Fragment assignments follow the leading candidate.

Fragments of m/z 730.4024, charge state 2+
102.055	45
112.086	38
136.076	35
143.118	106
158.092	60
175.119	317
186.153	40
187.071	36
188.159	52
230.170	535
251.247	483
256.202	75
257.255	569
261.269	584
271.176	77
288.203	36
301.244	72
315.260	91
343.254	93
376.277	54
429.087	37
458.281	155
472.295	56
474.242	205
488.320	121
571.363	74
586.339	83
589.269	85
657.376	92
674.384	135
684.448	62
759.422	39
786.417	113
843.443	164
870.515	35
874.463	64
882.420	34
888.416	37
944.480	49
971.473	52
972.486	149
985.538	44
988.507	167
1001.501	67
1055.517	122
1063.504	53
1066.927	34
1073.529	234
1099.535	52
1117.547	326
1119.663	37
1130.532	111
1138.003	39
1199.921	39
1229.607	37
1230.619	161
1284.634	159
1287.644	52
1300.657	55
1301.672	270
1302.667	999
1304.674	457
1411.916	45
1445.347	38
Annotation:
ion	m/z
y1	175.119
y2	288.203
y4	488.320
y6	674.384
y8	874.463
y9	988.507
y10	1117.547
b1	343.254
b2	472.295
b3	586.339
b4	657.376
b5	786.417
b6	843.443
b7	972.486
b8	1073.529
y1-NH3	158.092
y2-NH3	271.176
y9-NH3	971.473
y10-H2O	1099.535
b8-H2O	1055.517
a1	315.260
imm(E)	102.055
imm(R-NH3)	112.086
whole tag	230.170
Candidate peptides: {"[+229.1629]-IENAEGETVLR": 0.99}
PTMs: a TMT 6/10/11-plex tag on the N-terminus
Elemental formula: C59[13C]4H107N16[15N]O22
Calculated monoisotopic mass: 1458.7881 Da
Error: +1.5 ppm
Source protein: Phospholipid scramblase (MGAL_10B076445, A0A8B6E707)
Position in protein: 166-176

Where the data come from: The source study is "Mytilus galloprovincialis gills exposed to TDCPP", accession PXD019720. The sample derives from Mytilus galloprovincialis. Conditions of this sample: run type: fraction series; material: gills; mixed conditions: control, solvent control (acetone) and TDCPP 10 µg/L at 7 and 28 days; extract: high pH reversed-phase peptide fraction; fraction: fraction 1. Proteins were digested with trypsin. Measurements were performed with LTQ Orbitrap Elite as the instrument.